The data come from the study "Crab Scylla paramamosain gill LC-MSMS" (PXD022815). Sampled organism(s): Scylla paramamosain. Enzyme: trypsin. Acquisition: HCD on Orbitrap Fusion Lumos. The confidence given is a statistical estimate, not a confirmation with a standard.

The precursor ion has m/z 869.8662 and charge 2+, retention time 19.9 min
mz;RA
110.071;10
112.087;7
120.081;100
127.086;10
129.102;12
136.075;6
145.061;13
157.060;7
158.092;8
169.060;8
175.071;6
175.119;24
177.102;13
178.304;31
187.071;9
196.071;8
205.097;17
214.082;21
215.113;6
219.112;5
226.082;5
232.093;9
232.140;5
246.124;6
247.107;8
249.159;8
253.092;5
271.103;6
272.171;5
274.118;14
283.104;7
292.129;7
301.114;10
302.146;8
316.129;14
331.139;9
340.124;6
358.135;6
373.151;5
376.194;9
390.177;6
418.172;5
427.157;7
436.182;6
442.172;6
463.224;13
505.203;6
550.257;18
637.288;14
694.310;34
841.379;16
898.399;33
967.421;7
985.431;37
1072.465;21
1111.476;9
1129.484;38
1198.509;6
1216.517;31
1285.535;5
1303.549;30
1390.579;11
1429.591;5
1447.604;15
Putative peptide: SGFGSSSGSSGFGSSSGSGR
Confidence in the match: secure
Chemical formula: C68H103N23O31
Precursor mass error: -0.7 ppm
Share of listed intensity explained: 76%
Bonds covered: 17 of 19
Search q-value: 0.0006
From protein: Uncharacterized protein (O3P69_016074, A0AAW0TCB4)
Organism: Scylla paramamosain
Ion assignments: 175.12 (y1); 232.14 (y2); 376.19 (y4); 463.22 (y5); 550.26 (y6); 637.29 (y7); 694.31 (y8); 841.38 (y9); 898.40 (y10); 985.43 (y11); 1072.47 (y12); 1129.48 (y13); 1216.52 (y14); 1303.55 (y15); 1390.58 (y16); 1447.60 (y17); 145.06 (b2); 292.13 (b3); 436.18 (b5); 158.09 (y1-NH3); 215.11 (y2-NH3); 302.15 (y3-NH3); 967.42 (y11-H2O); 1111.48 (y13-H2O); 1198.51 (y14-H2O); 1285.54 (y15-H2O); 1429.59 (y17-H2O); 274.12 (b3-H2O); 331.14 (b4-H2O); 418.17 (b5-H2O); 505.20 (b6-H2O); 157.06 (int(SS-H2O)); 175.07 (int(SS)); 177.10 (int(GF-CO)); 205.10 (int(GF)); 214.08 (int(GSS-H2O)); 232.09 (int(GSS)); 112.09 (Imm-R-NH3); 120.08 (Imm-F)